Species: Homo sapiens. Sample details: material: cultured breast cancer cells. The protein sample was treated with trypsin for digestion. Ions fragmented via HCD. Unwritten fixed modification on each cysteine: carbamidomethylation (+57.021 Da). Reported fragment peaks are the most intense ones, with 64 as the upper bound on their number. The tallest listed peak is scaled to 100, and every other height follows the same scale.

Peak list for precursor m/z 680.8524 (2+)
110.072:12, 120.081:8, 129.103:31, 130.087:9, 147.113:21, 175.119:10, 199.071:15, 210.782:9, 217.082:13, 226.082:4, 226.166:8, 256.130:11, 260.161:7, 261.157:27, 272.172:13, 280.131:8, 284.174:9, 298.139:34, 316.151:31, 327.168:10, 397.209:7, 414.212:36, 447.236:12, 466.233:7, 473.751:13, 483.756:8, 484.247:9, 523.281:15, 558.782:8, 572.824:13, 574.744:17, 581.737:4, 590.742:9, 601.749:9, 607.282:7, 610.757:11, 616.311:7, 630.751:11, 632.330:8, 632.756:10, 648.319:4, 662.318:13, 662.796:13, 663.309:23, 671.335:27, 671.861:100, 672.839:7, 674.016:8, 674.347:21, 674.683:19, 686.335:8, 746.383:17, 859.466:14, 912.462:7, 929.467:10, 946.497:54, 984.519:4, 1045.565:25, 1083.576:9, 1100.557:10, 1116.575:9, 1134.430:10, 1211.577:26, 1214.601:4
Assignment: ESVVSINKQDNK
Match probability: 90%
Chemical formula: C56H97N17O22
Precursor mass error: -6.7 ppm
Species: Homo sapiens
Observed mass: 1359.690 Da
Order not shown by the fragments: E1-S2, K8-D10
Explained peaks:
110.072:12 (none), 120.081:8 (none), 129.103:31 (y1-H2O), 130.087:9 (y1-NH3), 147.113:21 (y1), 175.119:10 (none), 199.071:15 (b2-H2O), 210.782:9 (none), 217.082:13 (b2), 226.082:4 (none), 226.166:8 (none), 256.130:11 (none), 260.161:7 (none), 261.157:27 (y2), 272.172:13 (none), 280.131:8 (none), 284.174:9 (none), 298.139:34 (b3-H2O), 316.151:31 (b3), 327.168:10 (none), 397.209:7 (b4-H2O), 414.212:36 (none), 447.236:12 (none), 466.233:7 (none), 473.751:13 (y8(2+)), 483.756:8 (none), 484.247:9 (b5-H2O), 523.281:15 (y9(2+)), 558.782:8 (none), 572.824:13 (y10(2+)), 574.744:17 (none), 581.737:4 (none), 590.742:9 (none), 601.749:9 (none), 607.282:7 (none), 610.757:11 (none), 616.311:7 (none), 630.751:11 (none), 632.330:8 (y5), 632.756:10 (none), 648.319:4 (none), 662.318:13 (none), 662.796:13 (none), 663.309:23 (none), 671.335:27 (none), 671.861:100 (none), 672.839:7 (none), 674.016:8 (none), 674.347:21 (none), 674.683:19 (none), 686.335:8 (none), 746.383:17 (y6), 859.466:14 (y7), 912.462:7 (none), 929.467:10 (y8-NH3), 946.497:54 (y8), 984.519:4 (none), 1045.565:25 (y9), 1083.576:9 (none), 1100.557:10 (b10), 1116.575:9 (none), 1134.430:10 (none), 1211.577:26 (none), 1214.601:4 (b11)